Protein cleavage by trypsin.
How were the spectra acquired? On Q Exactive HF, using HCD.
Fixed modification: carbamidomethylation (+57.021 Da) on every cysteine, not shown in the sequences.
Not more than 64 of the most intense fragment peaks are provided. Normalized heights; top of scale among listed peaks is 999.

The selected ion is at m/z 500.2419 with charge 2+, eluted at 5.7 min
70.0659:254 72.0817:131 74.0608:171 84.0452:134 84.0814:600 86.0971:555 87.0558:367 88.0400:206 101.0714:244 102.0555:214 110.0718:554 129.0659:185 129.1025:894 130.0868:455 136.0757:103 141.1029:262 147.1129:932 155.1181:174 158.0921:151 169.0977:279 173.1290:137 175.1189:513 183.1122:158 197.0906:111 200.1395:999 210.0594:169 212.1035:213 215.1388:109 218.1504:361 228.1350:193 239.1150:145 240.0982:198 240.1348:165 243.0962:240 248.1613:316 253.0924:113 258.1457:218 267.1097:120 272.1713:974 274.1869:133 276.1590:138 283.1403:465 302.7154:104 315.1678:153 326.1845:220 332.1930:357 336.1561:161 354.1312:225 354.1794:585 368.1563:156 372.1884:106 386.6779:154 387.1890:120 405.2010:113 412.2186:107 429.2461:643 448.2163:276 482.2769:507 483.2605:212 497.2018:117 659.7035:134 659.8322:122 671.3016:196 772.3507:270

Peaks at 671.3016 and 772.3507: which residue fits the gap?
The observed gap, 101.0491, agrees with the residue mass of threonine (T), 101.0477.

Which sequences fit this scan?
NLTHEEEK
P(correct): 98%

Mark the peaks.
74.0608 T immonium, 84.0452 E-H2O immonium, 84.0814 K-NH3 immonium, 86.0971 L/I immonium, 87.0558 a1, 102.0555 E immonium, 110.0718 H immonium, 129.1025 y1-H2O, 130.0868 y1-NH3, 147.1129 y1, 200.1395 a2, 228.1350 b2, 258.1457 y2-H2O, 276.1590 y2, 336.1561 y5++, 368.1563 int THE, 386.6779 y6++, 387.1890 y3-H2O, 405.2010 y3, 497.2018 int THEE, 671.3016 y5, 772.3507 y6

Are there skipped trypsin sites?
Missed sites: 0.

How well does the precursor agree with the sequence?
Theoretical m/z = 500.2407, thus error = +2.4 ppm.